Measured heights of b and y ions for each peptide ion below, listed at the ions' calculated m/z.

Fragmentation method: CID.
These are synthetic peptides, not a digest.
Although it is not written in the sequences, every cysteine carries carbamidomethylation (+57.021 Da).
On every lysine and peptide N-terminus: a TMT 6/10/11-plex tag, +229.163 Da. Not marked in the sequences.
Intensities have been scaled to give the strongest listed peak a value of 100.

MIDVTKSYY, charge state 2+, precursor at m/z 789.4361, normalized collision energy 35
> '1217.661' '28' [y8]
> '1146.696' '1' [b6]
> '1104.578' '31' [y7]
> '989.551' '85' [y6]
> '890.482' '24' [y5]
> '698.899' '46' [b8 2+]
> '688.390' '17' [b4]
> '617.367' '41' [b7 2+]
> '589.322' '100' [b3]
> '573.852' '32' [b6 2+]
> '474.295' '16' [b2]
> '445.745' '2' [y5 2+]
> '361.211' '25' [b1]

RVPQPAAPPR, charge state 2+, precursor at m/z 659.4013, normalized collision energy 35
> '1143.684' '16' [b9]
> '1046.631' '4' [b8]
> '949.578' '76' [b7]
> '932.531' '96' [y9]
> '878.541' '16' [b6]
> '833.463' '100' [y8]
> '807.504' '4' [b5]
> '736.410' '3' [y7]
> '710.451' '18' [b4]
> '608.352' '20' [y6]
> '582.393' '29' [b3]
> '572.345' '25' [b9 2+]
> '523.819' '22' [b8 2+]
> '511.299' '4' [y5]
> '485.340' '18' [b2]
> '475.293' '25' [b7 2+]
> '466.769' '5' [y9 2+]
> '440.262' '25' [y4]
> '439.774' '14' [b6 2+]
> '417.235' '2' [y8 2+]
> '404.256' '4' [b5 2+]
> '386.271' '47' [b1]
> '369.224' '35' [y3]
> '272.172' '3' [y2]
> '256.153' '1' [y5 2+]

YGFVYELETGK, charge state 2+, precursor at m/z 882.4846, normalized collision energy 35
> '1388.694' '5' [b10]
> '1371.736' '45' [y10]
> '1331.672' '12' [b9]
> '1314.714' '16' [y9]
> '1230.624' '51' [b8]
> '1167.646' '43' [y8]
> '1101.582' '33' [b7]
> '1068.578' '100' [y7]
> '988.498' '69' [b6]
> '905.514' '33' [y6]
> '859.455' '41' [b5]
> '776.472' '65' [y5]
> '696.392' '75' [b4]
> '663.387' '39' [y4]
> '597.323' '80' [b3]
> '534.345' '65' [y3]
> '450.255' '25' [b2]
> '433.297' '22' [y2]
> '393.234' '24' [b1]
> '376.276' '14' [y1]

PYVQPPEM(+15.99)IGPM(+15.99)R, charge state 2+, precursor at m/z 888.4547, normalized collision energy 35
> '1059.496' '50' [y9]
> '1040.561' '12' [b7]
> '717.413' '100' [b4]
> '589.355' '38' [b3]
> '490.286' '12' [b2]

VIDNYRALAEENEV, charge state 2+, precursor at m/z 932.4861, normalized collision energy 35
> '1617.843' '3' [b12]
> '1503.800' '2' [b11]
> '1422.650' '9' [y12]
> '1374.758' '4' [b10]
> '1307.623' '41' [y11]
> '1245.715' '5' [b9]
> '1193.580' '3' [y10]
> '1174.678' '5' [b8]
> '1061.594' '3' [b7]
> '1030.516' '3' [y9]
> '990.557' '5' [b6]
> '874.415' '100' [y8]
> '834.456' '16' [b5]
> '809.425' '39' [b12 2+]
> '803.378' '3' [y7]
> '768.370' '3' [y13 2+]
> '752.404' '37' [b11 2+]
> '690.294' '3' [y6]
> '687.883' '27' [b10 2+]
> '671.393' '11' [b4]
> '654.315' '2' [y11 2+]
> '623.361' '10' [b9 2+]
> '619.257' '2' [y5]
> '587.843' '5' [b8 2+]
> '557.350' '53' [b3]
> '531.301' '6' [b7 2+]
> '442.323' '9' [b2]

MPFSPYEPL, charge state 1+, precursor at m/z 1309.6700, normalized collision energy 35
> '1178.575' '4' [b8]
> '1081.523' '100' [b7]
> '952.480' '12' [b6]
> '949.467' '18' [y8]
> '705.345' '2' [y6]
> '692.364' '24' [b4]
> '618.313' '4' [y5]
> '605.332' '8' [b3]

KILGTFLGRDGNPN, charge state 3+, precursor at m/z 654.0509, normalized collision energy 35
> '1373.717' '1' [y13]
> '1260.633' '3' [y12]
> '1147.549' '10' [y11]
> '1118.734' '2' [b6]
> '1090.528' '3' [y10]
> '989.480' '5' [y9]
> '971.665' '2' [b5]
> '914.546' '1' [b13 2+]
> '870.618' '9' [b4]
> '866.020' '100' [b12 2+]
> '842.411' '10' [y8]
> '813.596' '3' [b3]
> '808.998' '11' [b11 2+]
> '780.487' '6' [b10 2+]
> '729.327' '11' [y7]
> '722.974' '4' [b9 2+]
> '700.512' '4' [b2]
> '687.362' '2' [y13 2+]
> '672.306' '2' [y6]
> '630.820' '4' [y12 2+]
> '616.413' '71' [b7 2+]
> '587.428' '9' [b1]
> '574.278' '3' [y11 2+]
> '559.871' '22' [b6 2+]
> '545.767' '16' [y10 2+]
> '516.205' '4' [y5]
> '495.244' '1' [y9 2+]
> '486.336' '16' [b5 2+]
> '435.812' '14' [b4 2+]
> '407.302' '37' [b3 2+]
> '401.178' '1' [y4]
> '350.760' '22' [b2 2+]
> '344.156' '4' [y3]
> '336.657' '19' [y6 2+]
> '294.218' '15' [b1 2+]
> '230.114' '18' [y2]

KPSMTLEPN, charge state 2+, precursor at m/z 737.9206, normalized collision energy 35
> '1245.728' '22' [b7]
> '1116.685' '4' [b6]
> '1003.601' '2' [b5]
> '902.553' '2' [b4]
> '888.413' '2' [y8]
> '671.894' '11' [b8 2+]
> '623.367' '100' [b7 2+]
> '587.428' '9' [b1]
> '558.846' '8' [b6 2+]
> '502.304' '5' [b5 2+]
> '451.780' '1' [b4 2+]
> '230.114' '5' [y2]

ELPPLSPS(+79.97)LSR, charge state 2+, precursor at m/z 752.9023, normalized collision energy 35
> '1330.686' '2' [b10]
> '1146.592' '21' [y10]
> '1130.570' '3' [b8]
> '1033.508' '100' [y9]
> '936.455' '6' [y8]
> '639.286' '2' [y5]
> '573.800' '7' [y10 2+]
> '569.350' '6' [b3]
> '517.258' '2' [y9 2+]
> '472.297' '100' [b2]
> '375.235' '1' [y3]
> '359.213' '89' [b1]

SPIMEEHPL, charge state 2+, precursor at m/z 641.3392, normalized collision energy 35
> '1053.524' '36' [b7]
> '965.476' '3' [y8]
> '916.465' '47' [b6]
> '787.422' '21' [b5]
> '658.380' '5' [b4]
> '624.299' '2' [y5]
> '575.792' '10' [b8 2+]
> '527.339' '100' [b3]
> '495.256' '6' [y4]
> '378.173' '1' [y6 2+]
> '366.214' '2' [y3]
> '317.202' '3' [b1]
> '229.155' '19' [y2]

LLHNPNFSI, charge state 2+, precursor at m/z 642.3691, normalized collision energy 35
> '1065.604' '2' [b7]
> '941.484' '3' [y8]
> '918.536' '5' [b6]
> '828.400' '4' [y7]
> '804.493' '1' [b5]
> '707.440' '100' [b4]
> '691.341' '12' [y6]
> '593.397' '39' [b3]
> '577.298' '99' [y5]
> '533.306' '97' [b7 2+]
> '480.245' '1' [y4]
> '459.772' '77' [b6 2+]
> '456.338' '14' [b2]
> '402.750' '8' [b5 2+]
> '366.202' '2' [y3]
> '354.224' '14' [b4 2+]
> '343.254' '41' [b1]

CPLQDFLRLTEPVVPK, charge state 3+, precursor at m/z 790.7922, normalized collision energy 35
> '1898.041' '3' [b14]
> '1602.851' '3' [b11]
> '1372.761' '2' [b9]
> '1111.692' '4' [y8]
> '1103.576' '5' [b7]
> '998.608' '5' [y7]
> '998.050' '2' [b15 2+]
> '990.492' '43' [b6]
> '949.524' '50' [b14 2+]
> '942.561' '3' [y14 2+]
> '899.990' '35' [b13 2+]
> '897.561' '3' [y6]
> '886.019' '13' [y13 2+]
> '850.456' '10' [b12 2+]
> '843.423' '57' [b5]
> '821.990' '3' [y12 2+]
> '801.929' '48' [b11 2+]
> '768.518' '51' [y5]
> '764.477' '100' [y11 2+]
> '737.408' '6' [b10 2+]
> '728.396' '13' [b4]
> '690.942' '2' [y10 2+]
> '686.884' '4' [b9 2+]
> '671.465' '2' [y4]
> '634.400' '3' [y9 2+]
> '630.342' '14' [b8 2+]
> '600.338' '6' [b3]
> '572.397' '12' [y3]
> '473.328' '90' [y2]
> '390.201' '22' [b1]
> '376.276' '11' [y1]

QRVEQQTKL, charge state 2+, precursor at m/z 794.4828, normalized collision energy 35
> '1230.737' '3' [y8]
> '1099.606' '10' [b7]
> '1074.636' '14' [y7]
> '998.558' '14' [b6]
> '975.567' '11' [y6]
> '870.500' '7' [b5]
> '846.525' '41' [y5]
> '742.441' '52' [b4]
> '728.935' '100' [b8 2+]
> '718.466' '8' [y4]
> '615.872' '6' [y8 2+]
> '613.398' '7' [b3]
> '590.407' '15' [y3]
> '550.307' '1' [b7 2+]
> '514.330' '10' [b2]
> '489.360' '13' [y2]
> '358.229' '3' [b1]